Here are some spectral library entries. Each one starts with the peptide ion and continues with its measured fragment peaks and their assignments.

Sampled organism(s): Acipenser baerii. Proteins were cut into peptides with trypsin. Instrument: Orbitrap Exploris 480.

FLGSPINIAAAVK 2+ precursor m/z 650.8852
	120.081, 90% = imm(F)
	130.086, 3% = y1-NH3
	145.061, 4% = int(GS)
	147.110, 9% = y1
	157.097, 2%
	171.113, 2% = int(LG)
	183.149, 7% = int(PI-CO)
	185.138, 5%
	211.144, 3% = int(PI)
	228.149, 2%
	233.165, 100% = a2
	244.166, 2%
	246.180, 3% = y2
	258.145, 3% = int(LGS)
	261.160, 38% = b2
	275.177, 4%
	299.172, 2% = int(NIA)
	303.171, 2%
	318.185, 18% = b3
	325.187, 10% = int(PIN)
	360.190, 4%
	377.219, 4% = a4
	388.257, 9% = y4
	405.212, 5% = b4
	438.271, 6% = int(PINI)
	459.293, 15% = y5
	509.308, 6% = int(PINIA)
	572.381, 7% = y6
	580.345, 8% = int(PINIAA)
	634.360, 4%
	686.419, 25% = y7
	750.444, 6%
	795.430, 6%
	799.501, 11% = y8
	896.556, 98% = y9
	965.557, 6%
	983.585, 4%
	983.589, 10% = y10
	1022.599, 14% = y11-H2O
	1040.610, 89% = y11
Reliability: 99%

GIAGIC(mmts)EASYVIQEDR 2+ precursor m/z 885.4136
	101.071, 3% = imm(Q)
	104.009, 2%
	110.071, 3%
	119.967, 2%
	129.102, 6%
	136.076, 5% = imm(Y)
	143.118, 20% = a2
	147.112, 3%
	159.093, 2%
	165.067, 2%
	169.133, 3%
	171.113, 14% = b2
	173.128, 3%
	175.119, 11% = y1
	183.113, 2%
	197.128, 4%
	200.139, 2%
	211.180, 5%
	214.154, 5% = a3
	227.177, 2%
	234.504, 2%
	237.124, 3%
	239.175, 4%
	242.149, 9% = b3
	271.177, 8% = a4
	279.047, 4% = int(C(mmts)E)
	290.147, 6% = y2
	299.171, 21% = b4
	310.212, 5%
	350.084, 3% = int(C(mmts)EA)
	367.233, 4%
	384.260, 18%
	419.188, 7% = y3
	434.225, 5%
	442.037, 2%
	448.171, 3%
	475.168, 3%
	530.218, 5% = y4-NH3
	547.240, 11% = y4
	660.338, 18% = y5
	759.405, 17% = y6
	922.459, 19% = y7
	933.489, 7%
	1009.497, 39% = y8
	1062.521, 7% = y9-H2O
	1080.531, 39% = y9
	1143.480, 6%
	1209.576, 27% = y10
	1264.641, 7%
	1358.571, 100% = y11
	1528.693, 11% = y13
	1767.948, 14%
Reliability: 99%

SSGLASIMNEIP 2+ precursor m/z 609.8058
	104.052, 3% = imm(M)
	116.070, 100% = y1
	129.066, 1%
	143.117, 1%
	147.076, 2% = a2
	175.072, 3% = b2
	203.103, 7%
	214.082, 6% = b3-H2O
	226.082, 2% = int(NE-H2O)
	229.155, 2% = y2
	232.093, 5% = b3
	244.093, 7% = int(NE)
	246.091, 4% = int(MN)
	258.145, 2% = int(SGL)
	317.182, 4% = a4
	345.177, 4% = b4
	355.072, 4%
	357.175, 3% = int(NEI)
	375.133, 7% = int(MNE)
	396.184, 1%
	398.205, 3% = b5-H2O
	414.197, 3%
	416.214, 6% = b5
	467.222, 4%
	485.237, 4% = b6-H2O
	527.283, 4%
	557.234, 3%
	575.249, 6%
	580.313, 3%
	598.321, 8% = b7-H2O
	646.287, 5%
	747.370, 3% = b8
	816.387, 3%
	972.442, 5% = b10-H2O
	990.458, 13% = b10
Reliability: 99%

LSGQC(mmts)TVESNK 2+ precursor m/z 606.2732
	101.070, 22% = imm(Q)
	102.049, 4%
	110.071, 3%
	120.080, 4%
	125.107, 6%
	129.097, 59%
	131.119, 3%
	136.076, 9%
	141.066, 3%
	145.061, 9% = int(SG)
	147.103, 22%
	155.118, 6%
	157.060, 4%
	159.078, 2%
	162.087, 6%
	169.061, 6%
	173.128, 56% = a2
	175.094, 20%
	183.113, 7% = b2-H2O
	186.087, 20% = int(GQ)
	201.123, 45% = b2
	204.134, 7%
	223.108, 3%
	226.119, 8%
	240.135, 12% = b3-H2O
	244.128, 5% = y2-NH3
	258.145, 3% = b3
	261.156, 11% = y2
	273.121, 15% = int(SGQ)
	275.171, 14%
	283.104, 3%
	290.126, 8%
	313.151, 4%
	317.219, 6%
	327.166, 3%
	332.109, 7%
	345.221, 3%
	348.188, 39% = y3
	358.211, 3% = a4
	375.147, 3%
	386.203, 8% = b4
	422.119, 4% = int(SGQC(mmts))
	428.691, 4%
	442.198, 4%
	459.220, 17% = y4-H2O
	468.700, 10% = y8-H2O^2
	477.232, 48% = y4
	503.280, 9%
	505.222, 9%
	517.186, 4% = b5-H2O
	533.717, 6%
	542.724, 18%
	576.300, 31% = y5
	677.347, 47% = y6
	728.396, 6%
	826.340, 100% = y7
	832.458, 7%
	877.494, 8%
	937.382, 11% = y8-NH3
	994.398, 9% = y9-NH3
	1011.423, 83% = y9
	1080.435, 17% = y10-H2O
	1098.453, 84% = y10
	1194.517, 18%
Reliability: 99%

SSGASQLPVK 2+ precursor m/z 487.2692
	102.055, 20%
	117.066, 3% = int(SG-CO)
	120.081, 4%
	129.070, 39%
	145.061, 11% = int(SG)
	147.085, 91%
	157.061, 14% = b2-H2O
	159.077, 2% = int(AS)
	169.116, 10%
	171.075, 2%
	175.071, 37% = b2
	197.126, 7%
	201.134, 12%
	208.108, 2%
	211.144, 2% = int(LP)
	214.084, 36% = b3-H2O
	216.098, 14% = int(SQ)
	232.093, 16% = b3
	246.181, 5% = y2
	258.108, 1%
	275.134, 5%
	285.120, 5% = b4-H2O
	301.157, 3%
	303.134, 5%
	326.147, 4%
	329.181, 4% = int(SQL)
	343.233, 82% = y3
	440.216, 4%
	456.315, 19% = y4
	567.352, 6% = y5-NH3
	584.363, 10%
	671.408, 68% = y6
	742.447, 29% = y7
	799.467, 100% = y8
	886.498, 9% = y9
	896.488, 4%
	955.495, 8%
	972.487, 6%
Reliability: 99%